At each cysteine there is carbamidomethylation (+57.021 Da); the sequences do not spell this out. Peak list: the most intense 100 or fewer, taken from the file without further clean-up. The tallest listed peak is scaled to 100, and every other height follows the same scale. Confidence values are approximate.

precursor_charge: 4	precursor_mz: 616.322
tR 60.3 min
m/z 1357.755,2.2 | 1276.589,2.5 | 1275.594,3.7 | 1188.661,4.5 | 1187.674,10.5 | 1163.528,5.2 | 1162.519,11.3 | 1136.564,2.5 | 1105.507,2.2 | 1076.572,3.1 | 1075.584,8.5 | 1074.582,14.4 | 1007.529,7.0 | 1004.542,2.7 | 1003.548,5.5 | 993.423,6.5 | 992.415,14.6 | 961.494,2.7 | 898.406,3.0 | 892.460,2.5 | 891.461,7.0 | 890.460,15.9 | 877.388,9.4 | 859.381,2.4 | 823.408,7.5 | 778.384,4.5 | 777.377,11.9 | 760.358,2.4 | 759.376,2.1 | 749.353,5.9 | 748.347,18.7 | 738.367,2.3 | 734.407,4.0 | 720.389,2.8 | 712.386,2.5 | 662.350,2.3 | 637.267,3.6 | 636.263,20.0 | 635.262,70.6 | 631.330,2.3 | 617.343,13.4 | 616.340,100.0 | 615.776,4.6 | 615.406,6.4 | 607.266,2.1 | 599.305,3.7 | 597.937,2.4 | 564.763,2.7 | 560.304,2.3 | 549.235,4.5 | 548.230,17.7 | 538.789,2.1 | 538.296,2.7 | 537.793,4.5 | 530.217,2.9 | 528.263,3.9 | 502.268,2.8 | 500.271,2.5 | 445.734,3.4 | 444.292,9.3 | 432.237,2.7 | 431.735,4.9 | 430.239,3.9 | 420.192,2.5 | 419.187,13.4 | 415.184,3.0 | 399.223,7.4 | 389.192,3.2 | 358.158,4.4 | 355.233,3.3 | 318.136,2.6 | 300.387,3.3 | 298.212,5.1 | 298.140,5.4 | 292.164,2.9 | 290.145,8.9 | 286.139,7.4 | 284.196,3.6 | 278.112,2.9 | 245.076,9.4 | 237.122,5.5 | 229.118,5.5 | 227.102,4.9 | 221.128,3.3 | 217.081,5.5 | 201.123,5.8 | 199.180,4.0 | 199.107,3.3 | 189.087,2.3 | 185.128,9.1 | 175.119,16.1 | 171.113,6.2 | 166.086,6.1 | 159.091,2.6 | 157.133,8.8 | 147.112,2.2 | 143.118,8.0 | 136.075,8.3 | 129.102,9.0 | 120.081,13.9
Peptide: YKELQDIIAILGLDELSEEDR
Certainty: high
Mods: none; Chemical formula: C108H176N26O39; Cleavages seen: 17 of 20; Source protein: ATP synthase subunit beta, chloroplastic (atpB, P19366); Location: 398-418; Taxon: Arabidopsis thaliana; Measured neutral mass: 2461.259 Da
Assignments:
ion	m/z
y5+	635.262
y5+ isotope	636.263
y6+	748.347
y4+	548.230
y1+	175.119
b7+	890.460
y8+	992.415
b9+	1074.582
y3+	419.187
b6+	777.377
y10+	1162.519
b10+	1187.674
DE internal	245.076
y7+	877.388
IA internal	185.128
y2+	290.145
IA-CO internal	157.133
b9+ isotope	1075.584
Y immonium	136.075
LG-CO internal	143.118
GLD internal	286.139
LGLD internal	399.223
b7+ isotope	891.461
y8+ isotope	993.423
LG internal	171.113
y6+ isotope	749.353
LS internal	201.123
b8+	1003.548
SE internal	217.081
DI internal	229.118
y10+ isotope	1163.528
IIA internal	298.212
b9++	537.793
y4+ isotope	549.235
b6+ isotope	778.384
LDE internal	358.158
y11+	1275.594
ILG internal	284.196
y5+ 2nd isotope	637.267
b7++	445.734
AILG internal	355.233
b6++	389.192
GLDE internal	415.184
y4-H2O+	530.217
b2+	292.164
b9++ isotope	538.296
y5++	318.136
y11+ isotope	1276.589
b7+ 2nd isotope	892.460
y3+ isotope	420.192
y7-H2O+	859.381
SE-CO internal	189.087
b5+	662.350
y9+	1105.507

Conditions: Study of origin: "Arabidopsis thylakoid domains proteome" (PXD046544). organism=Arabidopsis thaliana. The study maps the protein composition of thylakoid membrane domains (grana, grana margins or connecting domain, curvature, stroma lamellae) in Arabidopsis. Thylakoids were fractionated by digitonin solubilisation and differential centrifugation, and fractions were analysed by shotgun proteomics. The two runs here are a grana and a stroma lamellae fraction. The enzyme used for digestion was trypsin. Peptides were fragmented with HCD and the spectra were recorded on Q Exactive.